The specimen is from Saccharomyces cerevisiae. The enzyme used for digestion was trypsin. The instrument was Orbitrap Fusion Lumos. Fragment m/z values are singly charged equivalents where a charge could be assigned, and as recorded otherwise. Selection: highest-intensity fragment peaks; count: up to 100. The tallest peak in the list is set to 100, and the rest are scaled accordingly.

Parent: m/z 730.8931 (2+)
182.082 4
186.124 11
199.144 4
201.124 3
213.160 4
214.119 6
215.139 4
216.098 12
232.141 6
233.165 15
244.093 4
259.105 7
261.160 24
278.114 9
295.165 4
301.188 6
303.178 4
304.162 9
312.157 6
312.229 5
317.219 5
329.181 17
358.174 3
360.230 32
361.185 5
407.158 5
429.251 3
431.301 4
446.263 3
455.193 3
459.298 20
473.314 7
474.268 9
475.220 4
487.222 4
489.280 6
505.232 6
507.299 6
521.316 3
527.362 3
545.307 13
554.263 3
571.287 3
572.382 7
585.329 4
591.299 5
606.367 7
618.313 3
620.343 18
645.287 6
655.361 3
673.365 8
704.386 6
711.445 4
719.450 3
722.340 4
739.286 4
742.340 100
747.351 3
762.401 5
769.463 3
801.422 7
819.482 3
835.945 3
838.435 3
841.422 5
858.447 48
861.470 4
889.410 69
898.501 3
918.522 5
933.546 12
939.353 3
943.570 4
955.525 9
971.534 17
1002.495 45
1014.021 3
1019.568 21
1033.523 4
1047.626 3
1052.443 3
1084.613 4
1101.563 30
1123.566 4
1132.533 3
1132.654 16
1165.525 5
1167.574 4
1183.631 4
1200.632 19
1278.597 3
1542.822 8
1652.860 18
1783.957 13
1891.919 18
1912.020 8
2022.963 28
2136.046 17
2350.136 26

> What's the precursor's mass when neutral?
First m/z − 1.00728, then × 2: 1459.772 Da.

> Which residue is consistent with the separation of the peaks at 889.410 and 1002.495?
Gap: 113.085 | Match: leucine or isoleucine (L/I) | Residue mass: 113.084

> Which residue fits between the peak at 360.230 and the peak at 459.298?
The step is 99.068; valine (V) has residue mass 99.068 and matches it.

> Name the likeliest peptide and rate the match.
FIVVLFPPEDER [99%]

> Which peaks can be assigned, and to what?
y2 at 304.162; y5 at 645.287; y6 at 742.340; y7 at 889.410; y8 at 1002.495; y9 at 1101.563; y10 at 1200.632; b2 at 261.160; b3 at 360.230; b4 at 459.298; b5 at 572.382; b6 at 719.450; a2 at 233.165; a4 at 431.301; int. IVV at 312.229

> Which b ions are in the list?
b2, b3, b4, b5 and b6.

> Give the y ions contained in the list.
y2, y5, y6, y7, y8, y9 and y10.

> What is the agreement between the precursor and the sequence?
The calculated m/z is 730.8928, so the error is +0.4 ppm.